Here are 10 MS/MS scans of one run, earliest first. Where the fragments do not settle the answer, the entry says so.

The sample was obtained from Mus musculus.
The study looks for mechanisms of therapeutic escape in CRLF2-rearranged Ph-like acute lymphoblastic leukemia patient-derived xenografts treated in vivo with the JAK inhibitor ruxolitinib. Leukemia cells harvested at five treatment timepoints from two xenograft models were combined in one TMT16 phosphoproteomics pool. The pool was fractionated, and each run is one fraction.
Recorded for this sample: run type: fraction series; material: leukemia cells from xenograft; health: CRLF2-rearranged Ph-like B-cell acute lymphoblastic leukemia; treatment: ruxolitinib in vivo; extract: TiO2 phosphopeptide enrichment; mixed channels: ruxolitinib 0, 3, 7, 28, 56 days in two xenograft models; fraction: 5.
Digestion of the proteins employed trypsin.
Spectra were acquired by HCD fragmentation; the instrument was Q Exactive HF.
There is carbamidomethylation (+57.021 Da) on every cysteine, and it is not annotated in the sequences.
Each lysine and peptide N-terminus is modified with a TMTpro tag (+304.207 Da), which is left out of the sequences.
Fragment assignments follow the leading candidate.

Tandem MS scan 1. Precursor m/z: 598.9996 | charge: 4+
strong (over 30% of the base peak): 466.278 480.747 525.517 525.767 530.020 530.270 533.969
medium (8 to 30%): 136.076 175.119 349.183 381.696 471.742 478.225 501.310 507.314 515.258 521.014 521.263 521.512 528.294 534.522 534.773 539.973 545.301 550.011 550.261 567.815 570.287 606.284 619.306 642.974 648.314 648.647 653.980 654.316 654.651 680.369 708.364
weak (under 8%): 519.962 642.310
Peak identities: {"175.119": "y1 +R", "349.183": "y3 +SS", "478.225": "y4 +E", "606.284": "y5 +Q", "381.696": "y6^2+ +R", "480.747": "y8^2+ +PT", "471.742": "y8-H2O^2+", "515.258": "y9-H3PO4^2+", "545.301": "b4-H3PO4", "708.364": "b5-H3PO4", "136.076": "imm. Y"}
Possible peptides:
1) GGS[Phospho]GYHS[Phospho]RS[Phospho]PTRQESSR [75%]
2) GGS[Phospho]GYHS[Phospho]RSPT[Phospho]RQESSR [5%]
3) GGS[Phospho]GYHSRS[Phospho]PT[Phospho]RQESSR [5%]
4) something unlisted [15%]
Same sequence; the site is what is uncertain.

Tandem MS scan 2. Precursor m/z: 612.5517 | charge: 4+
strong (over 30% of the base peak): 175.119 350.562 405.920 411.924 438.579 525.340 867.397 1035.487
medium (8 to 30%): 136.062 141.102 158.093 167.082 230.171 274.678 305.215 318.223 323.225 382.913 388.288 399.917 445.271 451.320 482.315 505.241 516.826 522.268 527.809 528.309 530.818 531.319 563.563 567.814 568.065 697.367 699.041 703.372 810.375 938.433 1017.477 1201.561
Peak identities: {"175.119": "y1 +R", "522.268": "y4 +PYS", "810.375": "y8", "867.397": "y9 +G", "938.433": "y10 +A", "1035.487": "y11 +P", "274.678": "b2^2+ +SR", "158.093": "y1-NH3", "505.241": "y4-NH3", "1017.477": "y11-H2O", "1201.561": "y13-H3PO4", "531.319": "b2-NH3", "482.315": "b3-NH3^2+", "525.340": "b4-H3PO4^2+", "305.215": "tag ion"}
Possible peptides:
1) SRKS[Phospho]PS[Phospho]PAGGGSSPYSR isolated at M+1 [80%]
2) S[Phospho]RKSPS[Phospho]PAGGGSSPYSR isolated at M+1 [20%]
Same sequence; the site is what is uncertain.

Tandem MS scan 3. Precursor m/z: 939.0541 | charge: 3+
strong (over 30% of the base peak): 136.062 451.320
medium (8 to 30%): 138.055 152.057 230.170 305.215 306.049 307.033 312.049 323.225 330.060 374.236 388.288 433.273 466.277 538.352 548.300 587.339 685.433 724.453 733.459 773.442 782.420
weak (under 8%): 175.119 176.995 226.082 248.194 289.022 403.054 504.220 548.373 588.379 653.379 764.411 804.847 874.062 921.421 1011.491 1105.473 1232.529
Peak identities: {"451.320": "y1 +K", "538.352": "y2 +S", "653.379": "y3 +D", "782.420": "y4 +E", "1011.491": "y6 +ND", "433.273": "b1 +Q", "764.411": "y4-H2O", "1105.473": "b8-NH3", "305.215": "tag ion"}
Possible peptides:
1) QNGSNDSDRY[Phospho]S[Phospho]DNDEDSK isolated at M+1 [25%]
2) QN[Deamidated]GS[Phospho]NDS[Phospho]DRYSDNDEDSK [20%]
3) QNGSNDS[Phospho]DRYS[Phospho]DNDEDSK isolated at M+1 [10%]
4) QNGS[Phospho]NDS[Phospho]DRYSDNDEDSK isolated at M+1 [10%]
5) something unlisted [35%]

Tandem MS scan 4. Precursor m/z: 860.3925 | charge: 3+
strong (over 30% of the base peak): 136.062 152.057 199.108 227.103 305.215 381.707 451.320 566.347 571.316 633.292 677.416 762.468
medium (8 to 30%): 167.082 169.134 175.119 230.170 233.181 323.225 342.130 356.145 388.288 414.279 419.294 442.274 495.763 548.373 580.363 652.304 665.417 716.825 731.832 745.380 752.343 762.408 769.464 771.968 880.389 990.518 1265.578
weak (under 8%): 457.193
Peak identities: {"451.320": "y1 +K", "580.363": "y2 +E", "677.416": "y3 +P", "762.408": "b4", "381.707": "b4^2+", "990.518": "b6 +ID", "495.763": "b6^2+", "1265.578": "b8 +CD", "633.292": "b8^2+", "745.380": "b4-NH3", "731.832": "b10-H3PO4^2+", "342.130": "PED internal", "305.215": "tag ion"}
Possible peptides:
1) RGEDIDCDQS[Phospho]PEDPEK isolated at M+1 [90%]
Calculated mass: 2577.1551 Da; Intensity explained: 45%; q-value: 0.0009; Order taken from the database: R1-D4, I5-D6, C7-D8, Q9-D13

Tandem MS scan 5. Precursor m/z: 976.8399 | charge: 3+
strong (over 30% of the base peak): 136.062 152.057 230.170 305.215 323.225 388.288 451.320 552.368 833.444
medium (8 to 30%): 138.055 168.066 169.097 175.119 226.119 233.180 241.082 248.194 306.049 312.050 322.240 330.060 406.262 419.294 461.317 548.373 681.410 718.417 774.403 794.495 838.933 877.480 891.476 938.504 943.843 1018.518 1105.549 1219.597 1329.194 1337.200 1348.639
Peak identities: {"451.320": "y1 +K", "552.368": "y2 +T", "681.410": "y3 +E", "794.495": "y4 +L", "461.317": "b1 +R", "718.417": "b3 +QE", "833.444": "b4 +D", "1105.549": "b7 +SGQ", "1219.597": "b8 +N", "1348.639": "b9 +E", "1018.518": "b13-H3PO4^2+", "943.843": "parent-H3PO4^3+", "305.215": "tag ion"}
Possible peptides:
1) RQEDSGQNEKAS[Phospho]DLETK isolated at M+1 [98%]
Calculated mass: 2926.4855 Da; Intensity explained: 43%; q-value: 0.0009; Order taken from the database: Q2-E3, S5-Q7, K10-D13

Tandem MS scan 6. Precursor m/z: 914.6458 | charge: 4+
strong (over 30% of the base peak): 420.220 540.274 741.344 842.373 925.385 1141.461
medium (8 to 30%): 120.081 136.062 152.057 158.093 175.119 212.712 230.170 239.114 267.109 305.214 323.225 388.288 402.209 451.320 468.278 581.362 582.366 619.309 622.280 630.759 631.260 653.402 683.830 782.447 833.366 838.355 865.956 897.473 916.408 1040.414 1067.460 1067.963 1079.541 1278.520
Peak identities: {"175.119": "y1 +R", "420.220": "y4 +GTS", "622.280": "y6 +SD", "838.355": "y8 +SE", "925.385": "y9 +S", "1040.414": "y10 +D", "1141.461": "y11 +T", "1278.520": "y12 +H", "1079.541": "b8", "540.274": "b8^2+", "619.309": "b10^2+ +GT", "683.830": "b11^2+ +E", "741.344": "b12^2+ +D", "842.373": "b14^2+ +SD", "1067.460": "b18^2+", "158.093": "y1-NH3", "402.209": "y4-H2O", "630.759": "y12-H2O^2+", "833.366": "b14-H2O^2+", "239.114": "HT internal", "267.109": "EH internal", "120.081": "imm. F", "305.214": "tag ion", "631.260": "y12-H2O^2+ 13C", "1067.963": "b18^2+ 13C"}
Possible peptides:
1) RNAGSSSDGTEDSDFSTDLEHTDSSESDGTSR isolated at M+2 [90%]
Calculated mass: 3652.5442 Da; Intensity explained: 72%; Order taken from the database: R1-D8, G9-T10, S13-D14, F15-D18, L19-E20, S25-E26, S27-D28, G29-S31

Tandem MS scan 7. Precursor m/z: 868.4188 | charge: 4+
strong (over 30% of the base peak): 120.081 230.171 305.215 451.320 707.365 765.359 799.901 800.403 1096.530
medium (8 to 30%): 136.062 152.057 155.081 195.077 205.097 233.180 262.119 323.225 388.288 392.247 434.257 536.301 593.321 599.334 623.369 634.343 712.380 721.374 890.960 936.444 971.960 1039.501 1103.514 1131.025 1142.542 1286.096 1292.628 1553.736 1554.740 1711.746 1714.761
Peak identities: none
Possible peptides: unknown

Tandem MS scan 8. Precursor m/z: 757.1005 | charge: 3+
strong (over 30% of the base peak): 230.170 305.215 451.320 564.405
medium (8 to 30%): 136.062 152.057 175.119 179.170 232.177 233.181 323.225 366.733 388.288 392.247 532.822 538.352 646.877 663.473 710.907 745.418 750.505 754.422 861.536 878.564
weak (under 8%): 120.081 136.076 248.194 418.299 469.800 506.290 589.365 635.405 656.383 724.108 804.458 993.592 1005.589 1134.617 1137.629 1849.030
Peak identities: {"451.320": "y1 +K", "564.405": "y2 +L", "663.473": "y3 +V", "750.505": "y4 +S", "878.564": "y5 +Q", "993.592": "y6 +D", "392.247": "b1 +S", "506.290": "b2 +N", "469.800": "b3^2+ +K", "861.536": "y5-NH3", "532.822": "b5-H3PO4^2+", "589.365": "b6-H3PO4^2+", "646.877": "b7-H3PO4^2+", "710.907": "b8-H3PO4^2+", "754.422": "b9-H3PO4^2+", "724.108": "parent-H3PO4^3+", "305.215": "tag ion"}
Possible peptides:
1) SNKGS[Phospho]IDQSVLK isolated at M+1 [99%]
Calculated mass: 2267.2708 Da; Intensity explained: 57%; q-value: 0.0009; Order taken from the database: G4-I6

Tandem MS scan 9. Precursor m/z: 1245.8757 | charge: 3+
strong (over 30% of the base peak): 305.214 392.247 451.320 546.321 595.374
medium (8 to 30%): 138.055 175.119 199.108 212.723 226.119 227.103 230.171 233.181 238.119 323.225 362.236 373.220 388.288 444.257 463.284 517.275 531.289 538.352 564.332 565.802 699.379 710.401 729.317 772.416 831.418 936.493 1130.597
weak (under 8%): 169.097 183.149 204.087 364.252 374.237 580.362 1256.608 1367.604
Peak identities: {"451.320": "y1 +K", "538.352": "y2 +S", "595.374": "y3 +G", "710.401": "y4 +D", "392.247": "b1 +S", "463.284": "b2 +A", "546.321": "b3-H3PO4", "772.416": "b5-H3PO4", "364.252": "a1", "305.214": "tag ion"}
Possible peptides:
1) SAT[Phospho]PEPVTDNRDVEDM[Oxidation]ELS[Phospho]DVEDDGSK isolated at M+1 [50%]
2) SAT[Phospho]PEPVT[Phospho]DNRDVEDM[Oxidation]ELSDVEDDGSK isolated at M+1 [15%]
3) SATPEPVT[Phospho]DN[Deamidated]RDVEDM[Oxidation]ELS[Phospho]DVEDDGSK [10%]
4) SATPEPVT[Phospho]DNRDVEDM[Oxidation]ELS[Phospho]DVEDDGSK isolated at M+1 [10%]

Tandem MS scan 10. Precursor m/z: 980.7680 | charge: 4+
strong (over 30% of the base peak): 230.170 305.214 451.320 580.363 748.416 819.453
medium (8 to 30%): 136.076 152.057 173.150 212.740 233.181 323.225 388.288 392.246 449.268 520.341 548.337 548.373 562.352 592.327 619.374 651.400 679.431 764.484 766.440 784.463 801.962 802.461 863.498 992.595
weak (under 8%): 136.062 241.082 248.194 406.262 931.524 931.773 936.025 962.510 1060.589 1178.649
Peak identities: {"451.320": "y1 +K", "580.363": "y2 +E", "651.400": "y3 +A", "764.484": "y4 +L", "992.595": "y6 +LD", "863.498": "y10^2+", "392.246": "b1 +S", "449.268": "b2 +G", "548.337": "b3 +V", "619.374": "b4 +A", "748.416": "b5 +E", "819.453": "b6 +A", "562.352": "y2-H2O", "1060.589": "y14-H3PO4^2+", "766.440": "b11-H3PO4^2+", "801.962": "b12-H3PO4^2+", "520.341": "a3", "305.214": "tag ion", "802.461": "b12-H3PO4^2+ 13C"}
Possible peptides:
1) SGVAEAPGGS[Phospho]KAPS[Phospho]IDGKEDLDLAEK isolated at M+2 [99%]
Calculated mass: 3917.0218 Da; Intensity explained: 64%; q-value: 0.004; Order taken from the database: P7-D16, G17-D20, L21-D22